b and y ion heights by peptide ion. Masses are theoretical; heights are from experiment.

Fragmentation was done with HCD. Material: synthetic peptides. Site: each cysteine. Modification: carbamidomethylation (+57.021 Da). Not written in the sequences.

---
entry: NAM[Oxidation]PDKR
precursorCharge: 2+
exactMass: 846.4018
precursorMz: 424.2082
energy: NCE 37
mz: [175.119, 186.087, 258.150, 303.214, 331.668, 333.123, 418.241, 515.294, 662.329, 733.366]
intensity: [0.25, 0.14, 0.09, 1.00, 0.04, 0.05, 0.04, 0.45, 0.07, 0.01]
ion: ["y_1", "b_2", "y_4²⁺", "y_2", "y_5²⁺", "b_3", "y_3", "y_4", "y_5", "y_6"]

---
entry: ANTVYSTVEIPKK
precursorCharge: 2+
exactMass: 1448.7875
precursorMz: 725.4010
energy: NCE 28
mz: [147.113, 186.087, 275.208, 287.135, 372.261, 386.203, 485.345, 532.803, 549.267, 582.337, 614.387, 632.861, 713.456, 814.503, 901.535, 965.457, 1064.599, 1163.667, 1264.715]
intensity: [0.17, 0.33, 0.06, 0.61, 0.84, 0.17, 0.17, 0.06, 0.05, 0.06, 0.09, 0.15, 0.08, 0.16, 0.55, 0.04, 1.00, 0.17, 0.12]
ion: ["y_1", "b_2", "y_2", "b_3", "y_3", "b_4", "y_4", "y_9²⁺", "b_5", "y_10²⁺", "y_5", "y_11²⁺", "y_6", "y_7", "y_8", "b_9", "y_9", "y_10", "y_11"]

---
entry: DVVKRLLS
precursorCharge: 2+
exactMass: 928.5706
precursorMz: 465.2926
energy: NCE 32
mz: [106.050, 215.103, 219.134, 299.687, 308.711, 314.171, 356.229, 358.245, 407.779, 412.771, 488.319, 598.367, 616.414, 711.451, 715.482, 824.535]
intensity: [0.04, 0.43, 0.04, 0.01, 0.02, 0.01, 0.04, 0.39, 0.16, 0.11, 0.18, 0.05, 0.73, 0.05, 1.00, 0.02]
ion: ["y_1", "b_2", "y_2", "b_5²⁺", "y_5²⁺", "b_3", "b_6²⁺", "y_6²⁺", "y_7²⁺", "b_7²⁺", "y_4", "b_5", "y_5", "b_6", "y_6", "b_7"]

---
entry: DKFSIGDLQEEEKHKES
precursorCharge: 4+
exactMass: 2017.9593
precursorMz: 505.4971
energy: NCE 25
mz: [106.050, 244.129, 363.187, 379.196, 381.847, 382.185, 391.198, 419.542, 438.727, 443.717, 457.884, 476.892, 478.230, 500.246, 508.238, 514.586, 572.267, 591.314, 592.620, 628.341, 628.810, 638.646, 648.335, 686.323, 714.834, 757.384, 763.362, 771.376, 814.892, 876.446, 886.427, 1015.469]
intensity: [0.04, 0.03, 0.04, 0.01, 0.03, 0.05, 0.06, 0.13, 0.02, 0.03, 0.09, 0.24, 0.49, 0.06, 0.20, 0.02, 0.40, 0.13, 0.02, 0.02, 0.34, 0.01, 0.06, 0.27, 1.00, 0.02, 0.22, 0.02, 0.01, 0.01, 0.01, 0.02]
ion: ["y_1", "b_2", "y_3", "y_6²⁺", "y_9³⁺", "b_7²⁺", "b_3", "y_10³⁺", "b_8²⁺", "y_7²⁺", "y_11³⁺", "y_12³⁺", "b_4", "y_4", "y_8²⁺", "y_13³⁺", "y_9²⁺", "b_5", "y_15³⁺", "y_5", "y_10²⁺", "b_16³⁺", "b_6", "y_11²⁺", "y_12²⁺", "y_6", "b_7", "y_13²⁺", "y_14²⁺", "b_8", "y_7", "y_8"]

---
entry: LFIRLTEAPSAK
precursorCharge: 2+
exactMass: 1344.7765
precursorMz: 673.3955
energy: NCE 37
mz: [147.113, 218.150, 261.160, 305.182, 402.235, 437.263, 472.782, 473.272, 521.308, 530.345, 564.824, 602.314, 616.854, 643.429, 703.362, 744.477, 816.446, 873.519, 944.556, 972.547, 1041.609, 1085.631, 1128.641, 1199.678, 1232.700]
intensity: [0.39, 0.35, 0.14, 0.13, 0.45, 0.04, 0.05, 0.17, 0.01, 0.10, 0.01, 0.03, 0.03, 0.01, 0.05, 0.06, 0.04, 0.82, 1.00, 0.02, 0.02, 0.05, 0.20, 0.14, 0.01]
ion: ["y_1", "y_2", "b_2", "y_3", "y_4", "b_7²⁺", "b_8²⁺", "y_5", "b_9²⁺", "b_4", "b_10²⁺", "y_6", "y_11²⁺", "b_5", "y_7", "b_6", "y_8", "b_7", "b_8", "y_9", "b_9", "y_10", "b_10", "b_11", "y_11"]

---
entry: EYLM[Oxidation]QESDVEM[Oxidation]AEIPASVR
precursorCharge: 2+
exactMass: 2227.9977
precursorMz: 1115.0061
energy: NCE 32
mz: [175.119, 274.187, 293.113, 361.219, 406.197, 432.257, 529.309, 553.233, 642.393, 681.291, 771.436, 810.334, 842.473, 989.508, 1012.393, 1111.461, 1118.551, 1217.620, 1332.646, 1419.678, 1548.721, 1676.780]
intensity: [0.06, 0.02, 0.08, 0.05, 0.05, 0.02, 1.00, 0.03, 0.18, 0.02, 0.08, 0.03, 0.09, 0.06, 0.02, 0.02, 0.10, 0.05, 0.05, 0.13, 0.06, 0.03]
ion: ["y_1", "y_2", "b_2", "y_3", "b_3", "y_4", "y_5", "b_4", "y_6", "b_5", "y_7", "b_6", "y_8", "y_9", "b_8", "b_9", "y_10", "y_11", "y_12", "y_13", "y_14", "y_15"]

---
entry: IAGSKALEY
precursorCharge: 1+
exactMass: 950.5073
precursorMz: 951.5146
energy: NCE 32
mz: [185.128, 242.150, 329.182, 457.277, 528.314, 623.340, 641.398, 710.372, 767.393, 770.441, 838.430]
intensity: [0.17, 0.10, 0.22, 0.38, 1.00, 0.15, 0.49, 0.06, 0.10, 0.34, 0.06]
ion: ["b_2", "b_3", "b_4", "b_5", "b_6", "y_5", "b_7", "y_6", "y_7", "b_8", "y_8"]

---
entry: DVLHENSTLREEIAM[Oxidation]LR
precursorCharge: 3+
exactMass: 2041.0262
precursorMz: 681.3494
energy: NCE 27
mz: [215.103, 465.246, 594.288, 724.880, 789.401, 857.931, 914.473]
intensity: [0.36, 0.18, 0.09, 0.36, 1.00, 1.00, 0.27]
ion: ["b_2", "b_4", "b_5", "y_12²⁺", "y_13²⁺", "y_14²⁺", "y_15²⁺"]

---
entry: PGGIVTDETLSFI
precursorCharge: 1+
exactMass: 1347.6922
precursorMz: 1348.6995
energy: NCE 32
mz: [212.103, 325.187, 424.255, 525.303, 640.330, 769.373, 870.420, 983.504]
intensity: [0.15, 1.00, 0.89, 0.24, 0.44, 0.21, 0.28, 0.40]
ion: ["b_3", "b_4", "b_5", "b_6", "b_7", "b_8", "b_9", "b_10"]

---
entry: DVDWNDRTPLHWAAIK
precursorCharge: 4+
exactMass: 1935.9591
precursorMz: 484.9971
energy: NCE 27
mz: [147.113, 215.103, 260.197, 363.208, 402.271, 468.277, 474.593, 536.620, 574.962, 588.350, 596.851, 654.365, 711.386, 725.409, 911.473]
intensity: [0.09, 0.13, 0.03, 0.07, 0.04, 0.03, 0.04, 0.20, 1.00, 0.09, 0.04, 0.03, 0.14, 0.07, 0.03]
ion: ["y_1", "b_2", "y_2", "y_6²⁺", "y_4", "y_8²⁺", "y_12³⁺", "y_13³⁺", "y_14³⁺", "y_5", "y_10²⁺", "y_11²⁺", "y_12²⁺", "y_6", "y_15²⁺"]

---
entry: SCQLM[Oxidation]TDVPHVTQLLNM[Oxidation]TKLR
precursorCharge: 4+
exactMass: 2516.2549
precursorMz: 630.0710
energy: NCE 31
mz: [175.119, 248.070, 288.203, 332.694, 376.129, 389.716, 416.298, 446.258, 489.213, 490.613, 502.800, 517.346, 522.964, 555.987, 566.829, 594.329, 617.353, 628.012, 636.248, 664.381, 666.887, 677.024, 714.719, 735.417, 757.342, 778.424, 783.943, 833.477, 890.991, 891.508, 941.514, 1004.592, 1015.032, 1132.651, 1233.698, 1332.767, 1566.878]
intensity: [0.15, 0.71, 0.08, 0.06, 0.32, 0.08, 0.09, 0.07, 0.13, 0.11, 0.06, 0.15, 0.38, 0.11, 0.02, 0.05, 0.20, 0.13, 0.03, 0.08, 0.21, 0.15, 0.11, 0.17, 0.03, 0.39, 1.00, 0.16, 0.14, 0.31, 0.28, 0.08, 0.10, 0.05, 0.13, 0.06, 0.02]
ion: ["y_1", "b_2", "y_2", "y_5²⁺", "b_3", "y_6²⁺", "y_3", "y_7²⁺", "b_4", "y_12³⁺", "y_8²⁺", "y_4", "y_13³⁺", "y_14³⁺", "y_9²⁺", "y_15³⁺", "y_10²⁺", "y_16³⁺", "b_5", "y_5", "y_11²⁺", "y_17³⁺", "y_18³⁺", "y_12²⁺", "b_13²⁺", "y_6", "y_13²⁺", "y_14²⁺", "y_15²⁺", "y_7", "y_16²⁺", "y_8", "y_17²⁺", "y_9", "y_10", "y_11", "y_13"]

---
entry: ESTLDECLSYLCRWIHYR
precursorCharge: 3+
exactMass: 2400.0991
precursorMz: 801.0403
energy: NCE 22
mz: [175.119, 217.082, 318.130, 431.214, 602.314, 683.846, 727.362, 783.904, 863.919, 928.440, 985.954, 1042.496, 1093.020, 1136.536]
intensity: [0.02, 0.07, 0.06, 0.02, 0.07, 0.09, 0.20, 0.14, 0.32, 0.44, 1.00, 0.31, 0.31, 0.02]
ion: ["y_1", "b_2", "b_3", "b_4", "y_8²⁺", "y_9²⁺", "y_10²⁺", "y_11²⁺", "y_12²⁺", "y_13²⁺", "y_14²⁺", "y_15²⁺", "y_16²⁺", "y_17²⁺"]

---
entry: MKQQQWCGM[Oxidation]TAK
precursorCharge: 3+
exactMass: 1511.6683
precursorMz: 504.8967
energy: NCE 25
mz: [147.113, 218.150, 258.634, 260.143, 262.131, 319.198, 322.663, 342.146, 388.201, 415.703, 435.186, 466.233, 495.718, 499.215, 516.260, 523.254, 563.244, 627.274, 644.318, 683.285, 691.321, 830.398, 869.364, 997.423]
intensity: [0.06, 0.04, 0.04, 0.14, 0.02, 0.05, 0.10, 0.15, 0.09, 0.20, 0.25, 0.03, 0.08, 0.58, 0.12, 0.87, 0.03, 0.17, 0.22, 1.00, 0.87, 0.05, 0.32, 0.02]
ion: ["y_1", "y_2", "b_4²⁺", "b_2", "y_5²⁺", "y_3", "b_5²⁺", "y_6²⁺", "b_3", "b_6²⁺", "y_7²⁺", "y_4", "b_7²⁺", "y_8²⁺", "b_4", "y_5", "y_9²⁺", "y_10²⁺", "b_5", "y_6", "y_11²⁺", "b_6", "y_7", "y_8"]